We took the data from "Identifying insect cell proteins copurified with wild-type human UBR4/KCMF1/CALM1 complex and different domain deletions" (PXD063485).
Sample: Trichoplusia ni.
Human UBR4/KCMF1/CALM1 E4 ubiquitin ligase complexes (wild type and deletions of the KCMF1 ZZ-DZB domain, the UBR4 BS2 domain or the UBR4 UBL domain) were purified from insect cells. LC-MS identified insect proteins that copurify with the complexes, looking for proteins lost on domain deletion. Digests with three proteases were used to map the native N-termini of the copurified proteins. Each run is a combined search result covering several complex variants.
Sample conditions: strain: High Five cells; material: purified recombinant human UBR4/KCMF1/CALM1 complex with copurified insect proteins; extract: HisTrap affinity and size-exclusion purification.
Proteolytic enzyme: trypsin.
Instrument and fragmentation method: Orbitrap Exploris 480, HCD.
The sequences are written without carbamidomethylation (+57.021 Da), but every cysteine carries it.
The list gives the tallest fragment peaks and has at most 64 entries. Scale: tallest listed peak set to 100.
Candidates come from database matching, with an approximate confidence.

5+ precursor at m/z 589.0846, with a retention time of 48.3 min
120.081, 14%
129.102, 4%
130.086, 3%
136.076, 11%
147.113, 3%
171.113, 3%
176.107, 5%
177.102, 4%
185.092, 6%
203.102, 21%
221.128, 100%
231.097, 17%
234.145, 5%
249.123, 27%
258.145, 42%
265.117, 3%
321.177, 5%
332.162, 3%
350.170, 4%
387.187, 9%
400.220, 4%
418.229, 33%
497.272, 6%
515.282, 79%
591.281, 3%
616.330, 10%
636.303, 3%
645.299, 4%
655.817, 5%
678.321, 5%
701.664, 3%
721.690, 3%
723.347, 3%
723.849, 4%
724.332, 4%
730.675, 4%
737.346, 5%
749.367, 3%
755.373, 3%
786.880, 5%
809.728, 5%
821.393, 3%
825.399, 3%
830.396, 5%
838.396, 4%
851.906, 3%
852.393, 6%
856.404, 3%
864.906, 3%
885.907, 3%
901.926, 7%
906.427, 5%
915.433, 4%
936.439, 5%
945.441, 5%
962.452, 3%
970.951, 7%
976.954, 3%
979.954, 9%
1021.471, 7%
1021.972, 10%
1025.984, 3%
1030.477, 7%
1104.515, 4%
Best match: TFTEYTTSEHIRHQGYVSSTTPPSSK [90%]
Monoisotopic mass: 2940.3890 Da
Precursor mass error: -0.8 ppm
From protein: Protein 4.1 homolog isoform X1 (LOC113494423, A0A7E5VJS5)
Position in protein: 2696-2721
Residues whose order the peaks leave open: T1-F2, E4-V17, S18-T20
Interpreted peaks: {"a2": 221.128, "y5": 515.282, "y5^2": 258.145, "y4": 418.229, "b2": 249.123, "internal-TT": 203.102, "internal-TE": 231.097, "F immonium": 120.081, "Y immonium": 136.076, "y6": 616.330, "internal-STTP": 387.187, "y5-18": 497.272, "internal-PS": 185.092, "y3": 321.177, "y2": 234.145, "b3": 350.170, "y4-18": 400.220, "y1-18": 129.102, "y1-17": 130.086, "b3-18": 332.162, "y1": 147.113, "b17^2": 1025.984, "internal-YT": 265.117, "b15-18^2": 885.907}